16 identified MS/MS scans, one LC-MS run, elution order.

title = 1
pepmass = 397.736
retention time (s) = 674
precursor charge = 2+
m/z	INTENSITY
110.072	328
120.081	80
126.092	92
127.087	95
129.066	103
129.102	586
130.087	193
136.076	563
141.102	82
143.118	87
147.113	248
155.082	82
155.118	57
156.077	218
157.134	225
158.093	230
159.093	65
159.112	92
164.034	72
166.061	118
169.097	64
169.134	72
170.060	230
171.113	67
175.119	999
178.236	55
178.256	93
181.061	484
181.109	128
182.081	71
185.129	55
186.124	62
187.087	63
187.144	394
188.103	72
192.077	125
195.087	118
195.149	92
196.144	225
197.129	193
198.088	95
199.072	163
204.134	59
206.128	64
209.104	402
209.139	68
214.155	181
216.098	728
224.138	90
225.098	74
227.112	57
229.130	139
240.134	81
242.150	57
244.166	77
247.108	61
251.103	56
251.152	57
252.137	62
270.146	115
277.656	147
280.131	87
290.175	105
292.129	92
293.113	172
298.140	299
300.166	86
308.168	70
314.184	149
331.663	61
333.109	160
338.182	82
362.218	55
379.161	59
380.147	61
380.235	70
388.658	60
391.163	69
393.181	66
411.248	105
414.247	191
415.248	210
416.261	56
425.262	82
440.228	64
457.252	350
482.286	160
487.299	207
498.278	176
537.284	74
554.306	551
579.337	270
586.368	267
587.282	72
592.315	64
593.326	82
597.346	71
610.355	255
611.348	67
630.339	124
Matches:
#1 AHVAVAAR	98%
Identified fragments: {"immonium H": 110.072, "y1-NH3": 158.093, "y1": 175.119, "a2": 181.109, "b2": 209.104, "y2-NH3": 229.130, "y3-NH3": 300.166, "b3": 308.168, "y7++": 362.218, "y4": 416.261, "y5": 487.299, "y6": 586.368}

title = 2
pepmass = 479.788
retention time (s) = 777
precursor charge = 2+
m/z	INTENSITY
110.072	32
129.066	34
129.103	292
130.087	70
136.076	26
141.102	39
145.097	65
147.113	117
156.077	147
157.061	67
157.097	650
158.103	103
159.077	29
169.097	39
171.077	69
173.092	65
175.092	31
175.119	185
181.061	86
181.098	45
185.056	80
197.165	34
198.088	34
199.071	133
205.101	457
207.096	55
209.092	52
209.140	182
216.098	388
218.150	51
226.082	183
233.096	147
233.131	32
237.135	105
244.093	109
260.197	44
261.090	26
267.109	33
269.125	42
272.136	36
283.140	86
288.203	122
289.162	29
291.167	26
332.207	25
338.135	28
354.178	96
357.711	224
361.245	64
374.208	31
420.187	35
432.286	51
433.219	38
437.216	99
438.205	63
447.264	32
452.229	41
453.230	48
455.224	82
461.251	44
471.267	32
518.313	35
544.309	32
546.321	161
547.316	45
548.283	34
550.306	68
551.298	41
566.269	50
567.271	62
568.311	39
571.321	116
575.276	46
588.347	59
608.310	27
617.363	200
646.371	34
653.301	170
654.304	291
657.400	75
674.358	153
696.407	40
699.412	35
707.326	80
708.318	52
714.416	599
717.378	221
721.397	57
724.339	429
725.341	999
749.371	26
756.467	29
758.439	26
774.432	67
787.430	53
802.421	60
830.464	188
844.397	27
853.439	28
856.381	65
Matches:
#1 KLETLQAR	90%
Identified fragments: {"y1": 175.119, "y3": 374.208, "p-NH3++": 471.267, "y5-NH3": 571.321, "y5": 588.347, "y6": 717.378, "y7": 830.464}

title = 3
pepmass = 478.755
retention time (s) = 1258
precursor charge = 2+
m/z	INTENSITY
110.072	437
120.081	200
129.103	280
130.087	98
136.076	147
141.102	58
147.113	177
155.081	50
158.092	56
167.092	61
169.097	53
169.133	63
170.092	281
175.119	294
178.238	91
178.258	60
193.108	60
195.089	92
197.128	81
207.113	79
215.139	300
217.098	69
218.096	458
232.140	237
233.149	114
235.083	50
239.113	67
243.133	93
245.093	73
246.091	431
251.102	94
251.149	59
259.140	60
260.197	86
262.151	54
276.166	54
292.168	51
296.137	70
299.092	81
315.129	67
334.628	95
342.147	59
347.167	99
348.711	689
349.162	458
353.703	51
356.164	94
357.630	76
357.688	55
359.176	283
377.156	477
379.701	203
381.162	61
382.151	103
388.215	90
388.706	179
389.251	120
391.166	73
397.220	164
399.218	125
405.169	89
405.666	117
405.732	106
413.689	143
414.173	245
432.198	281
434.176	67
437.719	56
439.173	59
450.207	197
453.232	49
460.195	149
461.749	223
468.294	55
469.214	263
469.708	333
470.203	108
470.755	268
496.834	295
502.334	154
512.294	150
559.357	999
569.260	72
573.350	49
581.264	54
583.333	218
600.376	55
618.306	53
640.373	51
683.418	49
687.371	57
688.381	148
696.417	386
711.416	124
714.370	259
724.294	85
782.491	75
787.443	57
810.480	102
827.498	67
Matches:
#1 ELMALHSR	90%
Identified fragments: {"immonium H": 110.072, "y1-NH3": 158.092, "y1": 175.119, "a2": 215.139, "b2": 243.133, "y2": 262.151, "y5++": 292.168, "b3-H2O": 356.164, "y6++": 357.688, "y3": 399.218, "y4": 512.294, "y5": 583.333, "y6": 714.370}
Likely also present: FNHGILTR (2+), giving y2 276.166, y3 389.251, y4 502.334, y5 559.357, y6 696.417

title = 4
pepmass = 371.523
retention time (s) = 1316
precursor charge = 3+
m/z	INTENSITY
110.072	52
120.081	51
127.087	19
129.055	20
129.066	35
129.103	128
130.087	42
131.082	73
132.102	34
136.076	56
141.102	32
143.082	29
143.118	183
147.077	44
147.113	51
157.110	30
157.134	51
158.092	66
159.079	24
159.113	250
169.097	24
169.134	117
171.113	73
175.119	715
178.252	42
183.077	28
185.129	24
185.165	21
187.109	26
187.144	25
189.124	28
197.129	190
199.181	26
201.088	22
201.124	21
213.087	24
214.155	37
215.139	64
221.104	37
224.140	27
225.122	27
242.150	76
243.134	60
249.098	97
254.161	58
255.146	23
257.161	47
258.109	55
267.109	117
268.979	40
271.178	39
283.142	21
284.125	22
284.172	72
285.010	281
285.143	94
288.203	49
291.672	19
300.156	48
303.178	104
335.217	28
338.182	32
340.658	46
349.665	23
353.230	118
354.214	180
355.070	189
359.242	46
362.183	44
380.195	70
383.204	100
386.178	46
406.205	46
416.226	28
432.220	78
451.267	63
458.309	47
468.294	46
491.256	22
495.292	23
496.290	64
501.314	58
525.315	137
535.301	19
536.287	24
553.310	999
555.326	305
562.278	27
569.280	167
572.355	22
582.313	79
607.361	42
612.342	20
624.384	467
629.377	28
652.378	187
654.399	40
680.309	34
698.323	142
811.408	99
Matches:
#1 MGLLEHEQR	99%
Identified fragments: {"immonium H": 110.072, "y1-H2O": 157.110, "y1-NH3": 158.092, "y1": 175.119, "y4++": 285.143, "y2": 303.178, "y5-H2O++": 340.658, "y5++": 349.665, "internal LEH-H2O": 362.183, "internal LEH": 380.195, "y6++": 406.205, "y3": 432.220, "y8++": 491.256, "y4": 569.280, "y5-H2O": 680.309, "y5": 698.323, "y6": 811.408}
Likely also present: RPELGVA (2+), giving y2 189.124, b2 254.161, b3 383.204, b4 496.290, b5 553.310, b6 652.378

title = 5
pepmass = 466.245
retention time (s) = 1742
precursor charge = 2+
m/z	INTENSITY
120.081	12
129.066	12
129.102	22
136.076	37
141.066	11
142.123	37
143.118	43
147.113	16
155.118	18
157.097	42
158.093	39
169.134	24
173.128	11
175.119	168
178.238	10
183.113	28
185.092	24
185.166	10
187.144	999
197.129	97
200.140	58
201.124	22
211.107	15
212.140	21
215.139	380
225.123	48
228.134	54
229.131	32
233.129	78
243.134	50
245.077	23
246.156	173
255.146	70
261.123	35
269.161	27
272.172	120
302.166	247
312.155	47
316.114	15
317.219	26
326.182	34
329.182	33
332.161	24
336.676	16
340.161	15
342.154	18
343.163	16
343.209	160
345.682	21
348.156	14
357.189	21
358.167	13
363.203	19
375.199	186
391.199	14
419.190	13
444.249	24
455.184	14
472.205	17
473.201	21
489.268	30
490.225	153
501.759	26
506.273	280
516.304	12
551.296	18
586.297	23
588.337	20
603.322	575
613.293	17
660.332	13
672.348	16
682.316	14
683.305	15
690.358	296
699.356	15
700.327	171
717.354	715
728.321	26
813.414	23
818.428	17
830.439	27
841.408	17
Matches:
#1 TLNLDEAR	99%
Identified fragments: {"y1-NH3": 158.093, "y1": 175.119, "a2": 187.144, "b2-H2O": 197.129, "internal LN-CO": 200.140, "b2": 215.139, "internal LN": 228.134, "y2-NH3": 229.131, "internal DE": 245.077, "y2": 246.156, "b3-NH3": 312.155, "internal DEA": 316.114, "b3": 329.182, "internal NLD": 343.163, "y3-H2O": 357.189, "y3": 375.199, "internal NLDE": 472.205, "y4-NH3": 473.201, "y4": 490.225, "y6-NH3": 700.327, "y6": 717.354, "y7-NH3": 813.414, "y7": 830.439}
Likely also present: ELSPYAPR (2+), giving b2 243.134, y2 272.172, y3 343.209, y4 506.273, y5 603.322, y6 690.358

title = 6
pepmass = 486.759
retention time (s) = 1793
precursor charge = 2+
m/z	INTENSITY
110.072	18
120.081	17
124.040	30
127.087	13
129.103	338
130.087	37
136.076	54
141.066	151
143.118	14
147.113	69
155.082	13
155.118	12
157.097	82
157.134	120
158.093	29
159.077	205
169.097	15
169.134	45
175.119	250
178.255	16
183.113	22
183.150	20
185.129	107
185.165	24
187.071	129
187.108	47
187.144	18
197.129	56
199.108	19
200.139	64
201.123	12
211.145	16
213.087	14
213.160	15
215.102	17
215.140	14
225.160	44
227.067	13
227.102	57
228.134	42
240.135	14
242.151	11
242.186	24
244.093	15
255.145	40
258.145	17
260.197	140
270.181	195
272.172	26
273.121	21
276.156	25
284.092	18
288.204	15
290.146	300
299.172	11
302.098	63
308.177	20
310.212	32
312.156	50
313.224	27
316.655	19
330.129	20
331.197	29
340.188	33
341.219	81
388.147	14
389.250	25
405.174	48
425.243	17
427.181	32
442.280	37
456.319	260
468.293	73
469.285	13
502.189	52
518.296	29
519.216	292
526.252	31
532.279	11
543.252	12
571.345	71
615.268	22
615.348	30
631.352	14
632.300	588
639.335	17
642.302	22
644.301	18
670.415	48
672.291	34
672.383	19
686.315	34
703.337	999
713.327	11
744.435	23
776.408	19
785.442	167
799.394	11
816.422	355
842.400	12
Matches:
#1 GVIAINDDR	99%
Identified fragments: {"a2": 129.103, "b2": 157.097, "internal IA-CO": 157.134, "y1-NH3": 158.093, "y1": 175.119, "internal IA": 185.129, "internal VI-CO": 185.165, "internal IN-CO": 200.139, "internal VI": 213.160, "internal IN": 228.134, "a3": 242.186, "b3": 270.181, "y2-NH3": 273.121, "y2": 290.146, "internal AIN": 299.172, "a4": 313.224, "y5++": 316.655, "b4": 341.219, "y3-NH3": 388.147, "y3": 405.174, "y4-NH3": 502.189, "y4": 519.216, "y5-NH3": 615.268, "y5": 632.300, "y6-NH3": 686.315, "y6": 703.337, "y7-NH3": 799.394, "y7": 816.422}
Likely also present: QREEELGPETLR (3+), giving y2 288.204, y3 389.250, y4 518.296, b4 543.252, y5 615.348, b5 672.291, b7 842.400

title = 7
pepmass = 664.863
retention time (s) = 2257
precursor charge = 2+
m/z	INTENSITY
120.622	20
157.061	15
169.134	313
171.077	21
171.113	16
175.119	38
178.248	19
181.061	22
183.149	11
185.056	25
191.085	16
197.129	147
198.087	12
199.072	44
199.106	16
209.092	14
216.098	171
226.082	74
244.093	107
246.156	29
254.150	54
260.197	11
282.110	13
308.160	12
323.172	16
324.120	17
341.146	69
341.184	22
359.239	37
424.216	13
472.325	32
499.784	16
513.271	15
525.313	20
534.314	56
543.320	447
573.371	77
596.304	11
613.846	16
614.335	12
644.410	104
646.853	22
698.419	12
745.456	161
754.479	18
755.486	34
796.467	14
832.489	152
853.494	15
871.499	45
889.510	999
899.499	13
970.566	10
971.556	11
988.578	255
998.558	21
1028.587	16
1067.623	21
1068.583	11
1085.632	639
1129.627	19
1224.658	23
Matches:
#1 NEPVGSTATIIAR	99%
Identified fragments: {"internal PV-CO": 169.134, "y1": 175.119, "internal PV": 197.129, "a2": 216.098, "b2-H2O": 226.082, "b2": 244.093, "y2": 246.156, "internal PVG": 254.150, "b3-NH3": 324.120, "b3": 341.146, "internal PVGS": 341.184, "y3": 359.239, "y4": 472.325, "internal PVGSTA": 513.271, "y11-H2O++": 534.314, "y11++": 543.320, "y5": 573.371, "y6": 644.410, "y7": 745.456, "y8": 832.489, "y9-H2O": 871.499, "y9": 889.510, "y10-H2O": 970.566, "y10-NH3": 971.556, "y10": 988.578, "y11-H2O": 1067.623, "y11": 1085.632}

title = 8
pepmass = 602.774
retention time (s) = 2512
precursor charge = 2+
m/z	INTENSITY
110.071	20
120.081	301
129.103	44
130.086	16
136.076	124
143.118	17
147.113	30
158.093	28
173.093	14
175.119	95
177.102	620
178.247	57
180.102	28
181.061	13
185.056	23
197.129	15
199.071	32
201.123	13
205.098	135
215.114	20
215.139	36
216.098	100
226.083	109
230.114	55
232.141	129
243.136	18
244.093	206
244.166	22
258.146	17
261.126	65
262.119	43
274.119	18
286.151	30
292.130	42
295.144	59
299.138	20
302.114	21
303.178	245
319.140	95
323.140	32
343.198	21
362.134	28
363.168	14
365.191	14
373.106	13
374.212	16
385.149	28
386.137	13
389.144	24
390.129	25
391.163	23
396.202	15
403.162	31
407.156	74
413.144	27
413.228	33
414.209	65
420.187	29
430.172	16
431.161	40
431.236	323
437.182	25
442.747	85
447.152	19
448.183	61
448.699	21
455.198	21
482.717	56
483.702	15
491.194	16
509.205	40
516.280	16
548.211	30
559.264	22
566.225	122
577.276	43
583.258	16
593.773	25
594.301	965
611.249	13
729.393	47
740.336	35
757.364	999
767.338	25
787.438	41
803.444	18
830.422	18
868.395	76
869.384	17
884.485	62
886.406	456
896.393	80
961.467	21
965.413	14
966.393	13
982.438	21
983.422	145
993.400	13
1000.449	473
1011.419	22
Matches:
#1 GFNEYYQAGR	99%
Identified fragments: {"immonium F": 120.081, "immonium Y": 136.076, "y1-NH3": 158.093, "y1": 175.119, "a2": 177.102, "b2": 205.098, "y2-NH3": 215.114, "internal NE-CO": 216.098, "internal NE-H2O": 226.083, "y2": 232.141, "internal NE": 244.093, "internal FN": 262.119, "y3-NH3": 286.151, "internal YQ": 292.130, "b3-NH3": 302.114, "y3": 303.178, "b3": 319.140, "internal YQA": 363.168, "internal NEY-H2O": 389.144, "internal FNE": 391.163, "internal NEY": 407.156, "y4-H2O": 413.228, "y4-NH3": 414.209, "a4": 420.187, "b4-H2O": 430.172, "b4-NH3": 431.161, "y4": 431.236, "b4": 448.183, "y5-NH3": 577.276, "p-H2O++": 593.773, "y5": 594.301, "b5": 611.249, "y6-NH3": 740.336, "y6": 757.364, "y7-H2O": 868.395, "y7-NH3": 869.384, "y7": 886.406, "y8-H2O": 982.438, "y8-NH3": 983.422, "y8": 1000.449}

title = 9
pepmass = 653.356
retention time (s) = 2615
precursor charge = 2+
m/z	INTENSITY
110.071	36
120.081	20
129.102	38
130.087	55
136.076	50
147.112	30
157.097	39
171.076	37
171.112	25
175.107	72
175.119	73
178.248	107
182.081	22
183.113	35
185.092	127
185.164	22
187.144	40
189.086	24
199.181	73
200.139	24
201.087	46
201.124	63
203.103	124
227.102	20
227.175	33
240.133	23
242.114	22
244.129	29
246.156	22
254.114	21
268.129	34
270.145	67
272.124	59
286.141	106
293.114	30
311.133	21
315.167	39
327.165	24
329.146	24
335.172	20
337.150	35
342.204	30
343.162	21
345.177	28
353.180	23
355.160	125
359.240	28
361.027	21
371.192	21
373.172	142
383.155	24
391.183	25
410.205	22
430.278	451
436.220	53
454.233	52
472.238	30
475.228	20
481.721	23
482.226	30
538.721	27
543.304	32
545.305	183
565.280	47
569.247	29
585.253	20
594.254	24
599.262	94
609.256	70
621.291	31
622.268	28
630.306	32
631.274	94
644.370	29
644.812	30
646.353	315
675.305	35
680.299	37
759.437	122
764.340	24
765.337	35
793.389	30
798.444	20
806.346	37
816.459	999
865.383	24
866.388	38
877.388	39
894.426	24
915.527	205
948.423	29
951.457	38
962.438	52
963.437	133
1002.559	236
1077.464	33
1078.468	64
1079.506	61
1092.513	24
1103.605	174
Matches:
#1 TTTSVGLTDALAR	99%
Identified fragments: {"internal VG-CO": 129.102, "internal VG": 157.097, "internal TS-H2O": 171.076, "internal GL": 171.112, "a2": 175.107, "y1": 175.119, "b2-H2O": 185.092, "internal TS": 189.086, "b2": 203.103, "internal SVG": 244.129, "y2": 246.156, "b3-H2O": 286.141, "y6-NH3++": 315.167, "internal TSVG": 345.177, "y3": 359.240, "internal DALA": 371.192, "b4-H2O": 373.172, "b4": 391.183, "y4": 430.278, "b5-H2O": 472.238, "y11-H2O++": 543.304, "y5": 545.305, "y6": 646.353, "y7": 759.437, "y8-H2O": 798.444, "y8": 816.459, "y9": 915.527, "y10": 1002.559, "y11": 1103.605}

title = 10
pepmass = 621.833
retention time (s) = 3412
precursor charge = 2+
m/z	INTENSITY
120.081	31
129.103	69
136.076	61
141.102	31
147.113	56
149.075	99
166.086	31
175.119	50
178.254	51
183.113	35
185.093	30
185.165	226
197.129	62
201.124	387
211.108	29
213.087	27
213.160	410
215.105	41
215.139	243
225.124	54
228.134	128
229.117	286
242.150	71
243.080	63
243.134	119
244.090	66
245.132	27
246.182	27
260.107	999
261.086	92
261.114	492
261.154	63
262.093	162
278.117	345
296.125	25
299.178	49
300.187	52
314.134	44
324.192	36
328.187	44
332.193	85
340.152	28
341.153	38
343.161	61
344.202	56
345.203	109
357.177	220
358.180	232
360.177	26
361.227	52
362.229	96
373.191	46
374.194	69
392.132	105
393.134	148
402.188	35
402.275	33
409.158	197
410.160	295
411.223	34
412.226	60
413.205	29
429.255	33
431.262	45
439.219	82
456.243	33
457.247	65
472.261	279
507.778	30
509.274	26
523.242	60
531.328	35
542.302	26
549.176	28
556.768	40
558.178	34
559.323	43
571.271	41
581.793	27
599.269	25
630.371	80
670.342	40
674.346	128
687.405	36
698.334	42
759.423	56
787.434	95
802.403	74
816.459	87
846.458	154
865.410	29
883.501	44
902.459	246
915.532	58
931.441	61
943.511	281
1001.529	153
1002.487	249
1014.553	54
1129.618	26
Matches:
#1 DLAPSEVEGVVK	99%
Identified fragments: {"y1-H2O": 129.103, "y1": 147.113, "a2": 201.124, "b2-H2O": 211.108, "b2": 229.117, "y2": 246.182, "y4": 402.275, "y9++": 472.261, "y10++": 507.778, "y6": 630.371, "y7": 759.423, "y8": 846.458, "y9": 943.511, "y10": 1014.553}

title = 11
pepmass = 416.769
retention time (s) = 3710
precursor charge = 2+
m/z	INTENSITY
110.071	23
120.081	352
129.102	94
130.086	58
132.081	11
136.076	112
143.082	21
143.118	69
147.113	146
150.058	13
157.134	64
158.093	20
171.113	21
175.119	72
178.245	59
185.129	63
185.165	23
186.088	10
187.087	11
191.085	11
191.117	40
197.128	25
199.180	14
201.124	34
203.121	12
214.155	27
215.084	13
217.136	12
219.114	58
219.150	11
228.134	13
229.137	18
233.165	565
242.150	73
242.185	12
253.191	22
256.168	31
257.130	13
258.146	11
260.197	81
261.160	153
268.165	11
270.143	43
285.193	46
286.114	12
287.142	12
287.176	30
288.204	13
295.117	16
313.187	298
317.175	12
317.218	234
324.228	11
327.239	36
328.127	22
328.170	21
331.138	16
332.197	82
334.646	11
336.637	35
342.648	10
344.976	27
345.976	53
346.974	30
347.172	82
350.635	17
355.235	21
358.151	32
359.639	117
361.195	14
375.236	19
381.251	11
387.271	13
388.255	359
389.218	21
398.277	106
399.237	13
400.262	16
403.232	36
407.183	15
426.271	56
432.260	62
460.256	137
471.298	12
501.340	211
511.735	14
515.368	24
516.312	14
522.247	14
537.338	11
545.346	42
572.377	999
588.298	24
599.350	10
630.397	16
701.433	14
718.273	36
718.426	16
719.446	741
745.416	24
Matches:
#1 IFAIAGIK	99%
Identified fragments: {"immonium F": 120.081, "y1-H2O": 129.102, "y1-NH3": 130.086, "internal GI-CO": 143.118, "y1": 147.113, "internal AI-CO": 157.134, "internal GI": 171.113, "internal AI": 185.129, "internal FA-CO": 191.117, "internal FA": 219.114, "a2": 233.165, "internal IAG": 242.150, "y2-H2O": 242.185, "internal AIA": 256.168, "y2": 260.197, "b2": 261.160, "internal AIAG": 313.187, "y3": 317.218, "b3": 332.197, "internal IAGI": 355.235, "y4": 388.255, "internal FAIA": 403.232, "y5": 501.340, "y6": 572.377, "y7": 719.446}

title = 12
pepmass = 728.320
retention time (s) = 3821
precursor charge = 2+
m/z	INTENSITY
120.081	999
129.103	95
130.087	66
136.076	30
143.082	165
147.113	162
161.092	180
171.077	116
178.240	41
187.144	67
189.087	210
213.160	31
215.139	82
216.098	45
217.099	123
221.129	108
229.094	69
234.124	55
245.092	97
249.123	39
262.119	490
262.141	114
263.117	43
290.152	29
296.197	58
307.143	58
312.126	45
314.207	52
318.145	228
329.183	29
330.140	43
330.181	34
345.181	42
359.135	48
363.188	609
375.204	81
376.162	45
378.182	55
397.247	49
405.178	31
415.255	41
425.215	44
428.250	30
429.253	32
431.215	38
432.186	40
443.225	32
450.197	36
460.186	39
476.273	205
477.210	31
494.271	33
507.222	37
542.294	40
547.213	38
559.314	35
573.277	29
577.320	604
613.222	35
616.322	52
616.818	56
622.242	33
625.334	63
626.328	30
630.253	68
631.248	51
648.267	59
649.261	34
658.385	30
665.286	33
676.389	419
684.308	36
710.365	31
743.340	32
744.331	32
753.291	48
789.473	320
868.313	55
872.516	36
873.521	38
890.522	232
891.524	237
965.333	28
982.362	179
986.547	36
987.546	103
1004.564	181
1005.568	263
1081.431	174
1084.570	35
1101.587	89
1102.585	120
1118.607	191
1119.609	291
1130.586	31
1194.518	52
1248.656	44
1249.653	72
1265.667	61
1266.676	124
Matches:
#1 FNIVNDMDEAC[Carbamidomethyl]K	99%
Identified fragments: {"immonium F": 120.081, "y1-H2O": 129.103, "y1-NH3": 130.087, "y1": 147.113, "a2": 234.124, "b2-NH3": 245.092, "b2": 262.119, "y2": 307.143, "b3": 375.204, "y3": 378.182, "internal VNDM": 460.186, "y4": 507.222, "y6": 753.291, "y7": 868.313, "y8-NH3": 965.333, "y8": 982.362, "y9": 1081.431, "y10": 1194.518}
Likely also present: STFNNTLVTITDK (2+), giving b2 189.087, y2 262.141, y3 363.188, b4 450.197, y4 476.273, y5 577.320, b6 665.286, y6 676.389, y7 789.473, y8 890.522, y9 1004.564, y10 1118.607, y11 1265.667

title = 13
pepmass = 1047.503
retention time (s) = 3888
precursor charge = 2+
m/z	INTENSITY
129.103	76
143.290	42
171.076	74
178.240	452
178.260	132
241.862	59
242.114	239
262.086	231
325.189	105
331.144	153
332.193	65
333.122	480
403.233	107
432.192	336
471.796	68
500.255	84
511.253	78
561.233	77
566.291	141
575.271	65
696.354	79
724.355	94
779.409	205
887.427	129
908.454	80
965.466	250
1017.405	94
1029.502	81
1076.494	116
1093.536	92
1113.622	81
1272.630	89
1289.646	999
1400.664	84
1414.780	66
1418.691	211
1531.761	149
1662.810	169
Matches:
#1 TC[Carbamidomethyl]AVMLEPVQGEGGVYAANK	99%
Identified fragments: {"y1-H2O": 129.103, "b2": 262.086, "internal PVQ": 325.189, "internal C[Carbamidomethyl]AV": 331.144, "y3": 332.193, "b3": 333.122, "y4": 403.233, "b4": 432.192, "internal PVQGE": 511.253, "y5": 566.291, "y8": 779.409, "y9": 908.454, "y10": 965.466, "y11-NH3": 1076.494, "y11": 1093.536, "y13-NH3": 1272.630, "y13": 1289.646, "y14-H2O": 1400.664, "y14": 1418.691, "y15": 1531.761, "y16": 1662.810}

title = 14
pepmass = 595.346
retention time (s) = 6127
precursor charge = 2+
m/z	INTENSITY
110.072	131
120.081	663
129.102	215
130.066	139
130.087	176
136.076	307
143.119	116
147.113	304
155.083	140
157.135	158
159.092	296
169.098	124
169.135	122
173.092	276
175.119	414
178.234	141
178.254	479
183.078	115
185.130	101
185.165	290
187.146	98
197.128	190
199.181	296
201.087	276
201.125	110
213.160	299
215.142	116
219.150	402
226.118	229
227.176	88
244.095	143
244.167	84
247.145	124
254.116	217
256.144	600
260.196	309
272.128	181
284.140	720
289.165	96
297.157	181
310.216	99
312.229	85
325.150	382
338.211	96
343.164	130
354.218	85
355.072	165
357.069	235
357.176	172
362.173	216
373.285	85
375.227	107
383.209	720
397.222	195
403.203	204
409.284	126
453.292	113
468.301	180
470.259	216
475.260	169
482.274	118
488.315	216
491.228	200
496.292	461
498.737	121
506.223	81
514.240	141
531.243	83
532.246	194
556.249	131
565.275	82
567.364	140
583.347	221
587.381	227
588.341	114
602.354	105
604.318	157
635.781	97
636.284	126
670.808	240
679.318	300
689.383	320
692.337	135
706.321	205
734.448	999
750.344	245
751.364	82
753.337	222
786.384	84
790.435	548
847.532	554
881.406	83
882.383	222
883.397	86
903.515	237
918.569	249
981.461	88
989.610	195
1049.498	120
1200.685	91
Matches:
#1 EAAAIFVDLLK	99%
Identified fragments: {"immonium F": 120.081, "y1-H2O": 129.102, "y1-NH3": 130.087, "y1": 147.113, "a2": 173.092, "b2-H2O": 183.078, "b2": 201.087, "b3-H2O": 254.116, "y2": 260.196, "b3": 272.128, "b4-H2O": 325.150, "b4": 343.164, "internal FVD": 362.173, "y3": 373.285, "internal IFVD": 475.260, "y4": 488.315, "y5": 587.381, "y6": 734.448, "y7": 847.532, "y8": 918.569, "y9": 989.610}

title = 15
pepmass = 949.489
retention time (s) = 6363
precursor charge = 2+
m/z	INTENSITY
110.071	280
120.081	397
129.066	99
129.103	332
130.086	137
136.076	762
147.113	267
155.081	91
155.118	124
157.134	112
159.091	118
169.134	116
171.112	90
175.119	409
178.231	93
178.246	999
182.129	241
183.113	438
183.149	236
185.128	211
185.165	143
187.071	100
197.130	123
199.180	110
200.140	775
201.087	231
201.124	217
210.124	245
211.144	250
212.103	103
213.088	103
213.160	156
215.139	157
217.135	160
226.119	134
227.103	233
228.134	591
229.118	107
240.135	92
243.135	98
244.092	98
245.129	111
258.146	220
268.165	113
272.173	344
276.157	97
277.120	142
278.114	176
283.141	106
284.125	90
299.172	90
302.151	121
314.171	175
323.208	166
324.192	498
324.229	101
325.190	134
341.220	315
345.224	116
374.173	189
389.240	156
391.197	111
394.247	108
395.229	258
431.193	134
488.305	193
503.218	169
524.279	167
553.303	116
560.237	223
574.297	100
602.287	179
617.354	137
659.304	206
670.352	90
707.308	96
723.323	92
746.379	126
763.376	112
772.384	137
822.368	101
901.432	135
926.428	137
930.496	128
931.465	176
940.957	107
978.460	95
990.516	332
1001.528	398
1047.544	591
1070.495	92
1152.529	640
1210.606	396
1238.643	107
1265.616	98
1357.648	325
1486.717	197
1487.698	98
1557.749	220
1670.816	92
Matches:
#1 QVLAEFYGPFEEVLEK	90%
Identified fragments: {"immonium F": 120.081, "y1-H2O": 129.103, "y1-NH3": 130.086, "immonium Y": 136.076, "y1": 147.113, "a2": 200.140, "b2-H2O": 210.124, "b2": 228.134, "y2-H2O": 258.146, "y2": 276.157, "internal GPF": 302.151, "internal LAE": 314.171, "b3-H2O": 323.208, "b3-NH3": 324.192, "b3": 341.220, "internal PFE": 374.173, "y3": 389.240, "b4-H2O": 394.247, "b4-NH3": 395.229, "internal GPFE": 431.193, "y4": 488.305, "internal PFEE": 503.218, "y9++": 524.279, "internal PFEEV": 602.287, "y5": 617.354, "b6-H2O": 670.352, "y6": 746.379, "p-NH3++": 940.957, "y8": 990.516, "y9": 1047.544, "y10": 1210.606, "y11": 1357.648, "y12": 1486.717, "y13": 1557.749, "y14": 1670.816}

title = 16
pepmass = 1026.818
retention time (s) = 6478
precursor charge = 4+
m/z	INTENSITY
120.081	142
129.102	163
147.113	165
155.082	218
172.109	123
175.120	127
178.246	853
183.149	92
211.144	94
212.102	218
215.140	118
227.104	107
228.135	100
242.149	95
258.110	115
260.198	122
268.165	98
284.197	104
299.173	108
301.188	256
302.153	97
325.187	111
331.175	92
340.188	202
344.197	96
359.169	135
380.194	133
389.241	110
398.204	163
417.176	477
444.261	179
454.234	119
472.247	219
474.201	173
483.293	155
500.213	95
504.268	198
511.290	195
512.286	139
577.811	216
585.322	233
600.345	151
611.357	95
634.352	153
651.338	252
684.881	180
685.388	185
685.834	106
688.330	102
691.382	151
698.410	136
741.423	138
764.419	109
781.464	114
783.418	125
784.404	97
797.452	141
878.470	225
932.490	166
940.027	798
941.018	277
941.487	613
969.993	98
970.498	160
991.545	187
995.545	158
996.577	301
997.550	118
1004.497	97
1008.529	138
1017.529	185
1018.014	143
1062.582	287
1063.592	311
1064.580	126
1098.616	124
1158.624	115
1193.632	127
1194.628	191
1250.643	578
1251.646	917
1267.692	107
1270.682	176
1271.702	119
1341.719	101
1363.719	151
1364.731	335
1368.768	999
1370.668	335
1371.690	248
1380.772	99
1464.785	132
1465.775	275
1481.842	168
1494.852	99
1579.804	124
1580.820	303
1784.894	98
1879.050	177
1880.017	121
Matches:
#1 LTGAEIIVQALQAEGVDTVFGIPGGSVLPLYHELAVASIR	90%
Identified fragments: {"immonium F": 120.081, "y1": 175.120, "internal PGG": 212.102, "b2": 215.140, "internal AVA": 242.149, "internal GAE": 258.110, "internal GIP": 268.165, "internal LAV": 284.197, "internal VQA": 299.173, "b4-H2O": 325.187, "internal HEL": 380.194, "internal PGGSV": 398.204, "b5-H2O": 454.234, "b5": 472.247, "internal PGGSVL": 511.290, "b6": 585.322, "y12++": 684.881, "y12++ iso1": 685.388, "b7": 698.410, "y13++": 741.423, "y18++": 940.027, "y9": 995.545, "b10": 996.577, "y21++": 1098.616, "y10": 1158.624, "y11": 1271.702, "y12": 1368.768, "y13": 1481.842, "y18": 1879.050}

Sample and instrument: The material is from Moorella thermoacetica ATCC 39073. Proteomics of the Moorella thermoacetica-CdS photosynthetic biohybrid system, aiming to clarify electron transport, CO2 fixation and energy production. Recorded for this sample: strain: ATCC 39073. The digestion used trypsin. The instrument in this experiment was Orbitrap Fusion Lumos; ions were fragmented by HCD.